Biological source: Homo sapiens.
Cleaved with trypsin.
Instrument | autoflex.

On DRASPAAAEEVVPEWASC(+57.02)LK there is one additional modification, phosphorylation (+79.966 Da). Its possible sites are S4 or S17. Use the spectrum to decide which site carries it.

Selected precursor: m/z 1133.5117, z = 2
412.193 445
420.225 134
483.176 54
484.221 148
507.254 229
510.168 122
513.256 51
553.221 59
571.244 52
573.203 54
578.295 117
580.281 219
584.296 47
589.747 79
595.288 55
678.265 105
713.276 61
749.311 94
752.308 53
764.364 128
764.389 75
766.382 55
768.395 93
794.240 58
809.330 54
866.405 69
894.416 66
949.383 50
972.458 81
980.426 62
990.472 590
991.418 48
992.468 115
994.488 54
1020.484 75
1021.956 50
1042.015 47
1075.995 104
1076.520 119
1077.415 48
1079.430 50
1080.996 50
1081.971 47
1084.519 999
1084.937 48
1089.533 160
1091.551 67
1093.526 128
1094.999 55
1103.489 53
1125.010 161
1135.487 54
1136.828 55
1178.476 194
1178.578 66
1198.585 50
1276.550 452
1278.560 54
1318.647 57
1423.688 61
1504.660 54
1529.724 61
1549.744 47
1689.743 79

The modification must be on S4, not on S17, to fit y4 at 507.254, y8 at 990.472 and b12 at 1276.550. The site of modification is S4; the peptide is DRAS(+79.97)PAAAEEVVPEWASC(+57.02)LK.

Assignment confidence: 99%
Annotation:
420.225,y3
507.254,y4
578.295,y5
764.364,y6
990.472,y8
1089.533,y9
1075.995,y19(2+)
510.168,b4
678.265,b6
749.311,b7
949.383,b9
1276.550,b12
972.458,y8-H2O
412.193,b4-H3PO4
580.281,b6-H3PO4
980.426,b10-H3PO4
1178.578,b12-H3PO4
1084.519,parent-H3PO4(2+)
1125.010,parent-NH3(2+)
571.244,PEWAS internal